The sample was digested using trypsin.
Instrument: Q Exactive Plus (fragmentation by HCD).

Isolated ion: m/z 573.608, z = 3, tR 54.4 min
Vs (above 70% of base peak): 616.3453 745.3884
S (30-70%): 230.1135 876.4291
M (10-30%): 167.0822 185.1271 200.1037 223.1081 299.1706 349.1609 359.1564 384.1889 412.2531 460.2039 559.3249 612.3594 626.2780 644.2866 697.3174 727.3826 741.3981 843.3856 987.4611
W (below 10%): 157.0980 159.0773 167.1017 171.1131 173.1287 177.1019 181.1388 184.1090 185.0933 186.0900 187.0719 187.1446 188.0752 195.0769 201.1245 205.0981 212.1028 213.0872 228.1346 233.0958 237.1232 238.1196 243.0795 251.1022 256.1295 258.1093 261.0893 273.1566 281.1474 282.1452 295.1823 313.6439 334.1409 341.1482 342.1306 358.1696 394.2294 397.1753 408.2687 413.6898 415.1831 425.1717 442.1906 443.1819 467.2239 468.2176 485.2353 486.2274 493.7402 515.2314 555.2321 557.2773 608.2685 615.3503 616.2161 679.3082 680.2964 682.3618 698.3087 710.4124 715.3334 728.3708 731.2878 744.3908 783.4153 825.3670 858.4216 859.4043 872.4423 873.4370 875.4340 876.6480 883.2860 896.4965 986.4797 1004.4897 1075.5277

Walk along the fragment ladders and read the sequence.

The precursor at m/z 573.608, charge 3+, has a neutral mass of 1717.802 Da.

y ions read from the C-terminal end; the starting point is water plus a proton (19.018):
y1 185.1271: +166.1093 = R(+10.01)
y2 299.1706: +114.0435 = N
y3 412.2531: +113.0825 = L/I
y4 559.3249: +147.0718 = F
y5 616.3453: +57.0204 = G
y6 745.3884: +129.0431 = E
y7 876.4291: +131.0407 = M
y8 1004.4897: +128.0606 = Q
y9 1075.5277: +71.0380 = A
Difference between MH+ and the last y ion: 643.28 = a gap, not read here

b series | from N-terminus | start H+ (1.007):
b2 230.1135: +229.1062 = maybe Q + T; order not shown
b3 359.1564: +129.0429 = E
b4 460.2039: +101.0475 = T
b6 644.2866: +184.0827 = maybe P + S; order not shown
b7 715.3334: +71.0468 = A
b8 843.3856: +128.0522 = Q

Reading, N- to C-terminus: <gap 229.1062>ET<gap 184.0827>AQMEGFLNR[Label:13C(6)15N(4)] (unresolved stretches are given as masses). L is written for L/I.

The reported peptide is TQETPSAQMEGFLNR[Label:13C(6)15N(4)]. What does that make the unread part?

TQ weighs 229.106, for the gap of 229.1062.
PS weighs 184.085, for the gap of 184.0827.
The whole peptide comes to 1717.797 Da, against 1717.802 measured.

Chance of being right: 99%
Peak identities:
- 157.10: internal PS-CO
- 159.08: internal SA
- 167.08: internal PS-H2O
- 177.10: internal GF-CO
- 185.09: internal PS
- 185.13: y1
- 187.07: internal EG
- 200.10: internal AQ
- 205.10: internal GF
- 212.10: b2-H2O
- 213.09: b2-NH3
- 228.13: internal LN
- 230.11: b2
- 233.10: internal ME-CO
- 238.12: internal PSA-H2O
- 243.08: internal ME-H2O
- 256.13: internal PSA
- 258.11: internal QE
- 261.09: internal ME
- 282.15: y2-NH3
- 299.17: y2
- 334.14: internal EGF
- 341.15: b3-H2O
- 342.13: b3-NH3
- 359.16: b3
- 384.19: internal PSAQ
- 412.25: y3
- 415.18: internal ETPS
- 442.19: b4-H2O
- 443.18: b4-NH3
- 460.20: b4
- 493.74: y8-H2O++
- 515.23: internal PSAQM
- 559.32: y4
- 616.35: y5
- 626.28: b6-H2O
- 644.29: b6
- 697.32: b7-H2O
- 715.33: b7
- 727.38: y6-H2O
- 745.39: y6
- 825.37: b8-H2O
- 843.39: b8
- 858.42: y7-H2O
- 859.40: y7-NH3
- 876.43: y7
- 986.48: y8-H2O
- 987.46: y8-NH3
- 1004.49: y8
- 1075.53: y9